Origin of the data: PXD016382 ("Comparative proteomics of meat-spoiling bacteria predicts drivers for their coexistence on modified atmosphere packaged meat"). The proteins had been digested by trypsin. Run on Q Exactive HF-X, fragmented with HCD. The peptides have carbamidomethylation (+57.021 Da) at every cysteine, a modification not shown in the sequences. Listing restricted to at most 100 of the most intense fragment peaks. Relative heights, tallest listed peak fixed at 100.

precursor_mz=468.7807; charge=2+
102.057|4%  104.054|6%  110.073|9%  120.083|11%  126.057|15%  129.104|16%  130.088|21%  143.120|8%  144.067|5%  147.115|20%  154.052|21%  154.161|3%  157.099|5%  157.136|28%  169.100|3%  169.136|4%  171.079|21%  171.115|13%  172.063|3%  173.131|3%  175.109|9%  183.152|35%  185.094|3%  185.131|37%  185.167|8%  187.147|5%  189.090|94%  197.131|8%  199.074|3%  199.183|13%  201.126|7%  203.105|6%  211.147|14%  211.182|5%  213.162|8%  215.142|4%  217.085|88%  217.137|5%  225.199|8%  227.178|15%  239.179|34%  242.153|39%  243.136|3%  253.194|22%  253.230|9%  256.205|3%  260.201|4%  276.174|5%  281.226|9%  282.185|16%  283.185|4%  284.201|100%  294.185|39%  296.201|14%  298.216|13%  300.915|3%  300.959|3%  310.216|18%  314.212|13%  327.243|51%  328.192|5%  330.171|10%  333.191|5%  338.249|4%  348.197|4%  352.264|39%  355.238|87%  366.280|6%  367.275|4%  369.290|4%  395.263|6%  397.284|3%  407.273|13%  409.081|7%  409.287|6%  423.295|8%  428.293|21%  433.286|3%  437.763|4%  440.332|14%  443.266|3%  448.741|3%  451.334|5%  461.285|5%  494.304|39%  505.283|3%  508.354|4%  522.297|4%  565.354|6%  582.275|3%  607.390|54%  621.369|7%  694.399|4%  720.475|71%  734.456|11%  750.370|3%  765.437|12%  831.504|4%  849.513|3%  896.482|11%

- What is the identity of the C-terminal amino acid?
  Lysine (K).

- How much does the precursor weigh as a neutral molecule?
  935.547 Da = 2 × (m/z − 1.00728).

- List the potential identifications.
  SEILSLFK - 99%

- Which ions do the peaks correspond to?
  - 102.057: Imm-E
- 120.083: Imm-F
- 129.104: y1-H2O
- 130.088: y1-NH3
- 147.115: y1
- 189.090: a2
- 199.074: b2-H2O
- 217.085: b2
- 276.174: y2-H2O
- 294.185: y2
- 296.201: ILS-H2O internal
- 314.212: ILS internal
- 330.171: b3
- 348.197: SLF internal
- 407.273: y3
- 461.285: LSLF internal
- 494.304: y4
- 607.390: y5
- 720.475: y6
- 831.504: y7-H2O
- 849.513: y7

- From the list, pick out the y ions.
  y1, y2, y3, y4, y5, y6 and y7.

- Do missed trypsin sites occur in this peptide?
  It has none.